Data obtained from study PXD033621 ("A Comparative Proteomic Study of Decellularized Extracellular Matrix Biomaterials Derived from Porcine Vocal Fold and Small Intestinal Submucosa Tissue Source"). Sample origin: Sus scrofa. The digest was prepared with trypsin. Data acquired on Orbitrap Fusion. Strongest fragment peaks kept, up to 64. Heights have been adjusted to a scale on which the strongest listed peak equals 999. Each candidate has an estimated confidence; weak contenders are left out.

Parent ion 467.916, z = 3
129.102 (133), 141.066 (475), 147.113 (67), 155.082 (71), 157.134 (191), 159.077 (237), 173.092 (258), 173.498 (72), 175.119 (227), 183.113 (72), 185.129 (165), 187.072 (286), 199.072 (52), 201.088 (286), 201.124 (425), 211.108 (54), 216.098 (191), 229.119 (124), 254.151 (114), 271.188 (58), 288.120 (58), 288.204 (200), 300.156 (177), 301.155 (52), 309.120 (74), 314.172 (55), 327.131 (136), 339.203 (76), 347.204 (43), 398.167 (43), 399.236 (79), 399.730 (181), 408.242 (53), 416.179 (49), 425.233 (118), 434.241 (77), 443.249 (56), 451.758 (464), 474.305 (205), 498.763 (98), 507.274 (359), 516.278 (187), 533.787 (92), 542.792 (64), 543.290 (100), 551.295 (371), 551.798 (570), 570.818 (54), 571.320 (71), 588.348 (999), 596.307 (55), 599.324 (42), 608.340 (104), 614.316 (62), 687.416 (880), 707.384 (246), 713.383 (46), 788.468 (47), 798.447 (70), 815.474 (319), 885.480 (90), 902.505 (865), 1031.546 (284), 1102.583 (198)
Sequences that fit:
- ADIAESQVNK[Carboxymethyl]LR 0.75
- another sequence or form 0.25
Precursor neutral mass: 1400.726 Da
Ions assigned: 175.119 = y(1)+ | 288.204 = y(2)+ | 474.305 = y(3)+ | 588.348 = y(4)+ | 687.416 = y(5)+ | 815.474 = y(6)+ | 408.242 = y(6)++ | 902.505 = y(7)+ | 451.758 = y(7)++ | 1031.546 = y(8)+ | 516.278 = y(8)++ | 1102.583 = y(9)+ | 551.798 = y(9)++ | 608.340 = y(10)++ | 187.072 = b(2)+ | 300.156 = b(3)+ | 614.316 = b(11)++ | 571.320 = y(4)-NH3+ | 798.447 = y(6)-NH3+ | 399.730 = y(6)-NH3++ | 885.480 = y(7)-NH3+ | 443.249 = y(7)-NH3++ | 507.274 = y(8)-H2O++ | 542.792 = y(9)-H2O++ | 159.077 = a(2)+ | 157.134 = IA-CO internal | 173.092 = AE-CO internal | 185.129 = IA internal | 201.088 = AE internal | 201.124 = DI-CO internal | 216.098 = SQ internal | 229.119 = DI internal | 288.120 = AES internal | 314.172 = IAE internal | 416.179 = AESQ internal